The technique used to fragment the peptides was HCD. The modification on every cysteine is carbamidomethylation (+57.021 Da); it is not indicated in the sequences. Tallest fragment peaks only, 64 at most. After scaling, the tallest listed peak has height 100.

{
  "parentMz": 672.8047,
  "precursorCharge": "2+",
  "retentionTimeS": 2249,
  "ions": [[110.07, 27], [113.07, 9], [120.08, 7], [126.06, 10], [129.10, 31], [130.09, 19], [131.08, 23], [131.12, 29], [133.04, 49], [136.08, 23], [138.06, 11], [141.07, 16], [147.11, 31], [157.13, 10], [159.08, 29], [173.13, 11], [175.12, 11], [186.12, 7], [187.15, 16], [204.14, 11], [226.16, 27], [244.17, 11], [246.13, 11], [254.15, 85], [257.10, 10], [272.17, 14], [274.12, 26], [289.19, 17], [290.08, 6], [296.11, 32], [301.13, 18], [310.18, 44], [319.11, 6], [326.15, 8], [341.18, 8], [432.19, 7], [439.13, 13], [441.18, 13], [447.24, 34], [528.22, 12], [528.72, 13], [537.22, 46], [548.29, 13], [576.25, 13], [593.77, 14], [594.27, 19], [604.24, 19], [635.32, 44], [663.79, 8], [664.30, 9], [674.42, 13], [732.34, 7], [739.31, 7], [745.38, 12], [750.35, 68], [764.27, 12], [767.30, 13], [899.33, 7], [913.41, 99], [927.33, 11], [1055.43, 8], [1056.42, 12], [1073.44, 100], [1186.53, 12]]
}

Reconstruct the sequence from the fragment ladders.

Precursor record: m/z 672.8047 | charge 2+ | neutral mass 1343.595 Da.

Take water plus a proton (19.018) as the start and read the y series from the C-terminus:
y1 147.11: +128.09 = K
y2 310.18: +163.07 = Y
y3 447.24: +137.06 = H
y4 548.29: +101.05 = T
y5 635.32: +87.03 = S
y6 750.35: +115.03 = D
y7 913.41: +163.06 = Y
y8 1073.44: +160.03 = C(+57.02)
y9 1186.53: +113.09 = L/I
Intact peptide (MH+) less the final y ion: 158.07 = maybe A + S, or G + T; order not shown

b-ion series, N-terminus onward, starting at 1.007 (a proton):
b2 159.08: +158.07 = maybe A + S, or G + T; order not shown
b4 432.19: +273.11 = maybe C(+57.02) + L/I, or S + W; order not shown

That gives <gap 158.07>LCYDSTHYK; these steps do not settle the rest. L = Leu or Ile.

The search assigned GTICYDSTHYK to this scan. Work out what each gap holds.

Gap 158.07 -> GT (158.069)
Total: 1343.582 Da calculated, 1343.595 Da from the precursor.

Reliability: 0.99
Interpreted peaks:
147.11 → y1
310.18 → y2
447.24 → y3
548.29 → y4
635.32 → y5
750.35 → y6
913.41 → y7
1073.44 → y8
537.22 → y8^2
1186.53 → y9
593.77 → y9^2
159.08 → b2
432.19 → b4
129.10 → y1-H2O
130.09 → y1-NH3
732.34 → y6-H2O
1055.43 → y8-H2O
1056.42 → y8-NH3
528.22 → y8-H2O^2
528.72 → y8-NH3^2
141.07 → b2-H2O
254.15 → b3-H2O
131.08 → a2
244.17 → a3
663.79 → prec-H2O^2
664.30 → prec-NH3^2
246.13 → IC-CO internal
274.12 → IC internal
301.13 → HY internal
326.15 → STH internal
439.13 → CYD internal
441.18 → DSTH internal
110.07 → immonium H
133.04 → immonium C(cam)
136.08 → immonium Y
594.27 → y9^2 isotope